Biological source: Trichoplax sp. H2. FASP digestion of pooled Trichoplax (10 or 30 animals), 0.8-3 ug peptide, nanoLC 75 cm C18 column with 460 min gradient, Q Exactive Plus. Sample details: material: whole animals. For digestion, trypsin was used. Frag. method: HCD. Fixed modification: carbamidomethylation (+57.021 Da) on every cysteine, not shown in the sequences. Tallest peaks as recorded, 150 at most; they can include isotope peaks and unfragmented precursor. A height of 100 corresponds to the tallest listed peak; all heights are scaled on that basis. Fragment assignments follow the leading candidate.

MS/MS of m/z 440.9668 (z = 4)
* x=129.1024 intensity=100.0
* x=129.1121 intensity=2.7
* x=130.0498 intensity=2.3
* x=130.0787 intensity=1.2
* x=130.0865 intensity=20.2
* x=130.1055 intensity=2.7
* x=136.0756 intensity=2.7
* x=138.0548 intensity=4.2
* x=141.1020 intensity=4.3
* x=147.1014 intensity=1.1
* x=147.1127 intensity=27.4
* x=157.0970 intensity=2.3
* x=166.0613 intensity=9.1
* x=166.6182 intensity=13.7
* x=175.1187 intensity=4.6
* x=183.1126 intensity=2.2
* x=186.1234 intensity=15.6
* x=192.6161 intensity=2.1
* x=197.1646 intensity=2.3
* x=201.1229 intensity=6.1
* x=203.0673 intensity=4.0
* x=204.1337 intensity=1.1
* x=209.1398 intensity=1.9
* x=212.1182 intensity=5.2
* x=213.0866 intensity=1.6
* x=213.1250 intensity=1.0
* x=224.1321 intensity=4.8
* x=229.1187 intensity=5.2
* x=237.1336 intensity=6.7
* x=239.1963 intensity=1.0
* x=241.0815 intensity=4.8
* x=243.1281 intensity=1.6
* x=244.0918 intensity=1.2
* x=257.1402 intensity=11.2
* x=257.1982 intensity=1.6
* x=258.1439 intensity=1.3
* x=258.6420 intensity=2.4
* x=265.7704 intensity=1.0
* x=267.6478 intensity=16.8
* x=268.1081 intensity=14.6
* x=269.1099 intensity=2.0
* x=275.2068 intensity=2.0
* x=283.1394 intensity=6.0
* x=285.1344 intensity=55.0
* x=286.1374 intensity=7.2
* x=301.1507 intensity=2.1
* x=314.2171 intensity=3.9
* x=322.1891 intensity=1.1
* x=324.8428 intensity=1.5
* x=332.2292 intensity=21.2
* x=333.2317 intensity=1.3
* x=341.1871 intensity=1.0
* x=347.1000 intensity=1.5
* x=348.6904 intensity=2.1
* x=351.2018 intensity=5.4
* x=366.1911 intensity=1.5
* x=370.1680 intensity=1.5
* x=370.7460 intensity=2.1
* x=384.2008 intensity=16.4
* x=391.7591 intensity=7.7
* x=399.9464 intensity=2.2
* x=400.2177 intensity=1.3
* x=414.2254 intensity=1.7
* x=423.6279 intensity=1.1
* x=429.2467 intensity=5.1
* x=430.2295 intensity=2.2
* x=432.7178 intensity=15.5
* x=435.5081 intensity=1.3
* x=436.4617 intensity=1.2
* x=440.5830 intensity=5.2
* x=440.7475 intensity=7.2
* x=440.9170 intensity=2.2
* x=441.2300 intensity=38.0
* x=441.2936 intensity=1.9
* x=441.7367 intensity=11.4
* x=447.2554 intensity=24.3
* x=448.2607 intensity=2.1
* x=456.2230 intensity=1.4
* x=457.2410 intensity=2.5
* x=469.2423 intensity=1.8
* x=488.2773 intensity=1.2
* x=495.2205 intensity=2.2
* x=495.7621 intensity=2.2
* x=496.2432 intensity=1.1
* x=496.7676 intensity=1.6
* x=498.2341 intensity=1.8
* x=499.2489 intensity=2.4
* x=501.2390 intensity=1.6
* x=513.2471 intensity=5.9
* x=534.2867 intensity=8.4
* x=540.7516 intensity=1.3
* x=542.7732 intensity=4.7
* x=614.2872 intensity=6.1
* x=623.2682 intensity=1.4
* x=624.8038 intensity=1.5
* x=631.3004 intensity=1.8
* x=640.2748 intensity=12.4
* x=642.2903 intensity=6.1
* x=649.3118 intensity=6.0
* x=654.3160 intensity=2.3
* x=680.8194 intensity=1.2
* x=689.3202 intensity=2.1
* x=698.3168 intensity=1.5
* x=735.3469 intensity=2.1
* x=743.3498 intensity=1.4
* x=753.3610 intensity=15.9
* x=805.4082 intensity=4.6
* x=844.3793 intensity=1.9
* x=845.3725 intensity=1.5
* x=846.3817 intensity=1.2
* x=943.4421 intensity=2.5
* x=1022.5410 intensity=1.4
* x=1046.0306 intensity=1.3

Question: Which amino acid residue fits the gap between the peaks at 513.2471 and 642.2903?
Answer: A gap of 129.0432 fits glutamate (E), residue mass 129.0426.

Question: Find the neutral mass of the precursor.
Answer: Multiplying (m/z − 1.00728) by 4 gives a neutral mass of 1759.838 Da.

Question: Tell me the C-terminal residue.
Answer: Lysine (K)

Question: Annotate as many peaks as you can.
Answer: 129.1024 (y(1)-18), 130.0865 (y(1)-17), 147.1127 (y(1)), 157.0970 (GV internal), 166.6182 (y(3)^2+), 186.1234 (GK internal), 201.1229 (VE-28 internal), 203.0673 (DS internal), 209.1398 (HV-28 internal), 224.1321 (y(4)^2+), 229.1187 (VE internal), 237.1336 (HV internal), 257.1402 (a(2)), 257.1982 (y(2)-18), 258.1439 (a(2) 13C), 258.6420 (y(5)-18^2+), 267.6478 (y(5)^2+), 275.2068 (y(2)), 285.1344 (b(2)), 286.1374 (b(2) 13C), 301.1507 (N(+0.98)GK internal), 314.2171 (y(3)-18), 332.2292 (y(3)), 333.2317 (y(3) 13C), 366.1911 (b(3)-18), 384.2008 (b(3)), 400.2177 (KGVD internal), 429.2467 (y(4)-18), 430.2295 (y(4)-17), 436.4617 (precursor-18^4+), 447.2554 (y(4)), 448.2607 (y(4) 13C), 495.2205 (HVEE internal), 495.7621 (y(10)^2+), 498.2341 (b(9)-18^2+), 513.2471 (b(4)), 534.2867 (y(5)), 614.2872 (b(11)^2+), 624.8038 (y(12)^2+), 631.3004 (y(6)-18), 642.2903 (b(5)), 649.3118 (y(6)), 680.8194 (y(13)-17^2+), 689.3202 (y(13)^2+), 805.4082 (y(8))

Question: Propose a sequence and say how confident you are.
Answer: FHVEEEGKGVDSN(+0.98)GKK
Confidence in the match: 99%

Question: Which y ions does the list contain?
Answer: y1, y2, y3, y4, y5, y6, y8, y10, y12 and y13.